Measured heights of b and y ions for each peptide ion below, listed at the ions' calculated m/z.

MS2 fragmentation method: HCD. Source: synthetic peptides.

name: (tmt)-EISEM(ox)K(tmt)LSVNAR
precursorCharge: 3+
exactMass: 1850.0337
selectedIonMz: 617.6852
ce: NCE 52
masses: [175.119,246.156,359.213,459.267,472.297,508.824,546.299,559.329,596.836,659.383,688.371,690.379]
heights: [75.0,16.0,100.0,13.0,31.0,4.0,12.0,24.0,2.0,11.0,19.0,1.0]
assignment: ["y1","y2","b1","y4","b2","y7(2+)","y5","b3","b6(2+)","y6","b4","y10(2+)"]

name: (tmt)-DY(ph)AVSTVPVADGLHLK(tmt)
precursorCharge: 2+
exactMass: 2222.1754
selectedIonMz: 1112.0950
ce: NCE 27
masses: [345.197,376.276,489.360,626.419,659.264,739.503,758.332,796.524,845.364,867.919,911.551,924.461,940.000,946.412,982.588,1045.480,1178.709,1241.602,1277.778,1427.666,1465.858,1564.926,1597.771,1734.830,1847.914]
heights: [12.0,40.0,19.0,16.0,5.0,3.0,27.0,66.0,9.0,6.0,10.0,6.0,6.0,5.0,13.0,49.0,100.0,9.0,8.0,32.0,16.0,5.0,4.0,5.0,5.0]
assignment: ["b1","y1","y2","y3","b3","y4","b4","y5","b5","b14(2+)","y6","b15(2+)","y15(2+)","b6","y7","b7","y9","b9","y10","b11","y12","y13","b13","b14","b15"]

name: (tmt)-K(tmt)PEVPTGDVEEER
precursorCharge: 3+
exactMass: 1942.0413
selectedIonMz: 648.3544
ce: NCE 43
masses: [175.119,294.218,304.162,342.744,407.265,433.204,456.800,505.326,516.236,555.850,562.247,584.361,587.428,641.874,661.315,691.408,755.930,776.342,813.523,833.364,912.592,934.411,1031.464,1130.532,1356.628]
heights: [36.0,20.0,33.0,4.0,100.0,10.0,15.0,2.0,1.0,2.0,3.0,2.0,14.0,21.0,21.0,2.0,1.0,2.0,5.0,5.0,2.0,6.0,12.0,3.0,4.0]
assignment: ["y1","b1(2+)","y2","b2(2+)","b3(2+)","y3","b4(2+)","b5(2+)","y9(2+)","b6(2+)","y4","b7(2+)","b1","b8(2+)","y5","b9(2+)","b10(2+)","y6","b3","y7","b4","y8","y9","y10","y12"]

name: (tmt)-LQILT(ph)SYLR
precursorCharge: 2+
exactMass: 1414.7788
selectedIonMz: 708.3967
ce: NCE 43
masses: [175.119,288.203,343.254,451.266,471.313,538.298,584.397,697.481]
heights: [100.0,13.0,61.0,8.0,100.0,21.0,54.0,13.0]
assignment: ["y1","y2","b1","y3","b2","y4","b3","b4"]

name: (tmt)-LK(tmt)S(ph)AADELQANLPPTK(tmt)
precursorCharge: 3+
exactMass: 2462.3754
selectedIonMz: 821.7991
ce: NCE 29
masses: [287.692,336.218,343.254,376.276,477.323,505.296,562.810,574.376,627.331,671.429,683.873,747.902,784.513,840.442,896.984,898.556,969.593,1792.961]
heights: [4.0,35.0,2.0,9.0,2.0,3.0,7.0,14.0,4.0,100.0,8.0,20.0,5.0,39.0,35.0,5.0,4.0,2.0]
assignment: ["y3(2+)","y4(2+)","b1","y1","y2","b5(2+)","b6(2+)","y3","b7(2+)","y4","b8(2+)","b9(2+)","y5","b11(2+)","b12(2+)","y6","y7","b12"]

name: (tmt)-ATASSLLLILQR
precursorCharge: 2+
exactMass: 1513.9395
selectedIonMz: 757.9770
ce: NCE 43
masses: [175.119,301.207,303.178,402.255,416.262,473.292,529.346,560.324,642.430,647.356,755.514,760.440,868.598,873.524,955.630,986.608,1042.662,1099.692,1113.699,1214.747]
heights: [89.0,49.0,14.0,30.0,16.0,20.0,13.0,21.0,11.0,56.0,9.0,100.0,7.0,90.0,10.0,44.0,14.0,6.0,14.0,19.0]
assignment: ["y1","b1","y2","b2","y3","b3","y4","b4","y5","b5","y6","b6","y7","b7","y8","b8","y9","b9","y10","y11"]

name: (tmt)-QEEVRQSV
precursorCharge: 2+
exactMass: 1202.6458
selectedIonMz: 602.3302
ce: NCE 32
masses: [118.086,205.118,358.229,436.245,487.271,489.278,500.275,543.791,616.314,715.382,717.389,846.432]
heights: [7.0,21.0,26.0,68.0,33.0,13.0,14.0,37.0,100.0,29.0,29.0,26.0]
assignment: ["y1","y2","b1","b5(2+)","b2","y4","b6(2+)","b7(2+)","b3","b4","y6","y7"]

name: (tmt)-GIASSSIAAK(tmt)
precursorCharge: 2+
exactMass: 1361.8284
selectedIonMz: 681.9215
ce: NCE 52
masses: [287.192,376.276,400.276,447.313,471.313,518.350,558.345,631.434,645.377,732.409,845.493]
heights: [100.0,25.0,48.0,13.0,30.0,10.0,22.0,2.0,19.0,17.0,3.0]
assignment: ["b1","y1","b2","y2","b3","y3","b4","y4","b5","b6","b7"]

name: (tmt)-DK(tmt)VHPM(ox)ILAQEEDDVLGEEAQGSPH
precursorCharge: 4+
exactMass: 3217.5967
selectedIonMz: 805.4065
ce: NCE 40
masses: [156.077,253.130,340.162,345.197,345.883,394.895,397.183,401.265,432.590,469.795,470.284,493.963,518.321,525.242,536.650,579.664,591.839,596.279,648.381,699.363,702.455,704.923,725.321,740.442,801.523,804.471,854.364,868.992,911.385,933.513,938.582,1024.469,1048.540]
heights: [100.0,88.0,7.0,17.0,5.0,31.0,17.0,7.0,25.0,62.0,38.0,21.0,11.0,4.0,8.0,7.0,46.0,11.0,37.0,11.0,7.0,42.0,4.0,31.0,12.0,18.0,4.0,9.0,23.0,5.0,38.0,8.0,19.0]
assignment: ["y1","y2","y3","b1","b5(3+)","b6(3+)","y4","b3(2+)","b7(3+)","b4(2+)","b8(3+)","b9(3+)","b5(2+)","y5","b10(3+)","b11(3+)","b6(2+)","y6","b7(2+)","b14(3+)","b2","b8(2+)","y7","b9(2+)","b3","b10(2+)","y8","b11(2+)","y9","b12(2+)","b4","y10","b14(2+)"]

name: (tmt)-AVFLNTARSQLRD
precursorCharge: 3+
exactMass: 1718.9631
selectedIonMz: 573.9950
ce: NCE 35
masses: [301.207,400.276,531.289,547.344,618.321,659.377,660.428,660.855,710.389,715.919,774.471]
heights: [22.2,55.6,11.1,100.0,44.4,44.4,55.6,22.2,33.3,33.3,33.3]
assignment: ["b1","b2","y4","b3","y5","b10(2+)","b4","y11(2+)","y12(2+)","b11(2+)","b5"]

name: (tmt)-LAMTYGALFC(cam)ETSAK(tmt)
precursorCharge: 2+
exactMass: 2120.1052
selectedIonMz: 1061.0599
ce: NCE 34
masses: [343.254,376.276,414.291,447.313,534.345,545.332,635.393,646.380,764.435,809.443,866.464,924.466,937.501,1050.586,1071.534,1184.618,1197.654,1255.655,1312.677,1475.740,1576.788]
heights: [81.0,100.0,93.0,37.0,41.0,73.0,38.0,66.0,25.0,27.0,35.0,33.0,50.0,28.0,36.0,16.0,11.0,7.0,24.0,9.0,6.0]
assignment: ["b1","y1","b2","y2","y3","b3","y4","b4","y5","b5","b6","y6","b7","b8","y7","y8","b9","y9","y10","y11","y12"]

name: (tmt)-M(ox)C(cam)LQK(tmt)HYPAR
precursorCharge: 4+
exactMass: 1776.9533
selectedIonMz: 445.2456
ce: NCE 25
masses: [172.108,175.119,246.156,253.640,322.169,343.209,377.206,424.903,479.258,500.798,506.272,535.288,537.236,564.827,568.322,636.852,643.331,650.320,701.385]
heights: [3.0,26.0,3.0,5.0,19.0,100.0,3.0,75.0,33.0,33.0,44.0,12.0,18.0,20.0,37.0,16.0,20.0,6.0,3.0]
assignment: ["y3(2+)","y1","y2","y4(2+)","y5(2+)","y3","b1","b6(3+)","b7(3+)","y6(2+)","y4","b9(3+)","b2","y7(2+)","b5(2+)","b6(2+)","y5","b3","y9(2+)"]

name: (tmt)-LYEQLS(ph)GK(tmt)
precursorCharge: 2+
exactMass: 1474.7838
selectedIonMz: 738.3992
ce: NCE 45
masses: [343.254,376.276,433.297,506.318,635.360,763.419,876.503]
heights: [100.0,24.0,31.0,45.0,50.0,28.0,5.0]
assignment: ["b1","y1","y2","b2","b3","b4","b5"]